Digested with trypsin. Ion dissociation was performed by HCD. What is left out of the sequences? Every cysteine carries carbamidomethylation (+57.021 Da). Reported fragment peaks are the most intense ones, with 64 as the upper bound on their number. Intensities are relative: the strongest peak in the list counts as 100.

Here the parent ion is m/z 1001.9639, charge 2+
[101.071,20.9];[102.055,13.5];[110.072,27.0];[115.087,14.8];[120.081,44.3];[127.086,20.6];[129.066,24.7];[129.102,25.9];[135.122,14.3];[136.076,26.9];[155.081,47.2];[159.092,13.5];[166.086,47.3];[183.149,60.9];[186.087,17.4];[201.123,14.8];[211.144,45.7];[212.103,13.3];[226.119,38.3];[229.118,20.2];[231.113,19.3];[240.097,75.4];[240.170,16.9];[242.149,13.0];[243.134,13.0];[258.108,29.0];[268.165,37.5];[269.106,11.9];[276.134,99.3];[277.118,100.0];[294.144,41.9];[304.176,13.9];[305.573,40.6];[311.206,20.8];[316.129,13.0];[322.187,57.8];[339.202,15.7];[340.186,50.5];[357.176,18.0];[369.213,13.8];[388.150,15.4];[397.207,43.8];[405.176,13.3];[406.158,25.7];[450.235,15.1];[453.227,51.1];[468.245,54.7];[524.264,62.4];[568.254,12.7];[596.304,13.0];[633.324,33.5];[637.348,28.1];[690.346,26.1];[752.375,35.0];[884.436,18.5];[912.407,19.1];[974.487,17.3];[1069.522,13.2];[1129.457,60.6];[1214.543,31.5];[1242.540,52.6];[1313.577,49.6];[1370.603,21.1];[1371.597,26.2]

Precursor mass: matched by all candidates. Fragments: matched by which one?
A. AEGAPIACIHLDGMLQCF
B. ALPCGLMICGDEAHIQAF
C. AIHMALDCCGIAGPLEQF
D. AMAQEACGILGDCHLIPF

C fits best. The b and y ions that match come to 2 for A, 1 for B, 14 for C and 1 for D.

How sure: 0.99
Peaks accounted for: 277.118 y2-NH3+, 276.134 y2-H2O+, 240.097 int(EQ-H2O), 524.264 b5+, 183.149 int(PL-CO), 1129.457 b10+, 322.187 b3+, 468.245 int(PLEQ), 1242.540 b11+, 453.227 b4+, 340.186 int(PLE), 1313.577 b12+, 166.086 y1+, 155.081 int(GP), 211.144 int(PL), 120.081 imm(F), 397.207 int(GPLE), 294.144 y2+, 226.119 int(AGP), 268.165 int(GPL), 752.375 b7+, 633.324 y5+, 1214.543 a11+, 258.108 int(EQ), 637.348 b6+, 110.072 imm(H), 1371.597 b13+ isotope, 690.346 y6+, 406.158 y3-NH3+, 129.066 int(AG), 1370.603 b13+, 101.071 imm(Q), 127.086 int(GP-CO), 229.118 int(LD), 912.407 b8+, 339.202 int(IAGP), 201.123 int(LD-CO), 304.176 b3-H2O+, 102.055 imm(E), 405.176 y3-H2O+, 243.134 int(LE), 242.149 int(GIA), 269.106 int(HM)